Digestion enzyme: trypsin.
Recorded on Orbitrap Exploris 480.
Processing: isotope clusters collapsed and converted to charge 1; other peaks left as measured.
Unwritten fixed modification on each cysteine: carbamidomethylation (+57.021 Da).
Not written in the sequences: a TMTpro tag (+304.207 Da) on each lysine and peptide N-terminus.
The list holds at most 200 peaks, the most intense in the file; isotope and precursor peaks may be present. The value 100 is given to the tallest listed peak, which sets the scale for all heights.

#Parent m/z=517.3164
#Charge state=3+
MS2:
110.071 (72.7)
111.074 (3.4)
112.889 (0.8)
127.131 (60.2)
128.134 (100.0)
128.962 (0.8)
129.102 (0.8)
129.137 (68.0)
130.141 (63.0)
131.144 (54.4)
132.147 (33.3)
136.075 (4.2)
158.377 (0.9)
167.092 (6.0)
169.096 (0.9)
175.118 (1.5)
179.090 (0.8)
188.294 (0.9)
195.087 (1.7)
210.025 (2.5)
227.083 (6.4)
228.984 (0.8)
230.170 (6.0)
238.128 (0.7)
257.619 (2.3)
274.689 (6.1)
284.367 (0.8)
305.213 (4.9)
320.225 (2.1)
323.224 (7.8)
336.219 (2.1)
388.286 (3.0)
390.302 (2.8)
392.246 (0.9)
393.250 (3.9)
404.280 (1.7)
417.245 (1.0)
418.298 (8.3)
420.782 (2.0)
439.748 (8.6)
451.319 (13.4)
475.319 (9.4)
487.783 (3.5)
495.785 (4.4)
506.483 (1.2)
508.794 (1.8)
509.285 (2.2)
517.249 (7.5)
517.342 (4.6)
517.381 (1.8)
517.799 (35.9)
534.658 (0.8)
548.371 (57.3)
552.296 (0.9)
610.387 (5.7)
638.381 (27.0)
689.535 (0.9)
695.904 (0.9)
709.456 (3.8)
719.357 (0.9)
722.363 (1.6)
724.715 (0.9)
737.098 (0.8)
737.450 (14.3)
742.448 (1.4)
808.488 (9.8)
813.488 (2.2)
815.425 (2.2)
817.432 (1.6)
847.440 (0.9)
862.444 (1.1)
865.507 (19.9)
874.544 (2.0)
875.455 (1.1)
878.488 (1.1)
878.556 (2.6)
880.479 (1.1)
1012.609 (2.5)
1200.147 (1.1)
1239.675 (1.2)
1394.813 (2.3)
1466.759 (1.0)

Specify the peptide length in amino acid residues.
The peptide has 9 residues.

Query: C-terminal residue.
Lysine, symbol K.

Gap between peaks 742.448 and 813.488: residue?
The spacing comes out at 71.040. That corresponds to alanine (A), residue mass 71.037.

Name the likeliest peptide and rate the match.
1. LGYVAGHPK (0.99)

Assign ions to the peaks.
y1 = 451.319, y2 = 548.371, y2²⁺ = 274.689, y4 = 742.448, y5 = 813.488, b1 = 418.298, b2 = 475.319, b3 = 638.381, b4 = 737.450, b5 = 808.488, b6 = 865.507, a1 = 390.302, a3 = 610.387, a4 = 709.456, int(GH-CO) = 167.092, int(GH) = 195.087, H immonium = 110.071, Y immonium = 136.075, whole tag = 305.213, reporter = 127.131, reporter = 128.134, reporter = 129.137, reporter = 130.141, reporter = 131.144, reporter = 132.147, H immonium M+1 = 111.074